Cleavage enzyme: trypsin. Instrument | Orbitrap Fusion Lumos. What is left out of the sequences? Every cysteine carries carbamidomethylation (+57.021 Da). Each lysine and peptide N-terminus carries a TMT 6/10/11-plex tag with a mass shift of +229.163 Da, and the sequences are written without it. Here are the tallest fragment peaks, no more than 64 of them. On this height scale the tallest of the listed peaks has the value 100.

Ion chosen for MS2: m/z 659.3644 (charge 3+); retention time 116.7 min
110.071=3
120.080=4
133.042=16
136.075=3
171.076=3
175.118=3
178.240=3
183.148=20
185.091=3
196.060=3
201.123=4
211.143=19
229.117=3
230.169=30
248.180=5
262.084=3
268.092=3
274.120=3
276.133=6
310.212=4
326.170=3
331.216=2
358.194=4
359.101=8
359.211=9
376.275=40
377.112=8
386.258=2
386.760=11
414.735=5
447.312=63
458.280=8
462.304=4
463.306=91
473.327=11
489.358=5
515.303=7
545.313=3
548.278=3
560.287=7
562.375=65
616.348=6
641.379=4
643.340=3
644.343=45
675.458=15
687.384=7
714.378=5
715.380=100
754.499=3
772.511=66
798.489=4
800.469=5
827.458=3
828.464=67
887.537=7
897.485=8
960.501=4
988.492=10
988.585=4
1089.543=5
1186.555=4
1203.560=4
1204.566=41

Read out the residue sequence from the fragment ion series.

Precursor at m/z 659.3644 and 3+, hence neutral mass 1975.071 Da.

Reading the y ions from the C-terminus, with water plus a proton (19.018) as the start:
y1 376.275: +357.257 = K(+229.16)
y2 463.306: +87.031 = S
y3 562.375: +99.069 = V
y4 675.458: +113.083 = L/I
y5 772.511: +97.053 = P
y6 887.537: +115.026 = D
y7 988.585: +101.048 = T
The gap from the last y ion to the whole peptide (MH+) is 987.49, which corresponds to residues not identified by this step

From the N-terminus, the b series, with one proton (1.007) as its origin:
b1 359.211: +358.204 = E with the terminal +229.16
b2 458.280: +99.069 = V
b3 515.303: +57.023 = G
b4 644.343: +129.040 = E
b5 715.380: +71.037 = A
b6 828.464: +113.084 = L/I
b7 988.492: +160.028 = C(+57.02)
b8 1089.543: +101.051 = T
b9 1204.566: +115.023 = D

EVGEALCTDPLVSK is the matched peptide, and its calculated mass is 1975.070 Da. The ladders do not distinguish L from I.

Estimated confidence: high, 99%
Interpreted peaks: immonium C(cam) 133.042; PL-CO internal 183.148; PL internal 211.143; whole tag 230.169; CT internal 262.084; LC internal 274.120; PLV internal 310.212; DPL internal 326.170; a1 331.216; CTD-H2O internal 359.101; b1 359.211; y1 376.275; CTD internal 377.112; y5++ 386.760; b2 458.280; y2 463.306; b3 515.303; y3 562.375; a4 616.348; b4 644.343; y4 675.458; a5 687.384; b5 715.380; y5-H2O 754.499; y5 772.511; a6 800.469; b6 828.464; y6 887.537; a7 960.501; b7 988.492; y7 988.585; b8 1089.543; b9-H2O 1186.555; b9 1204.566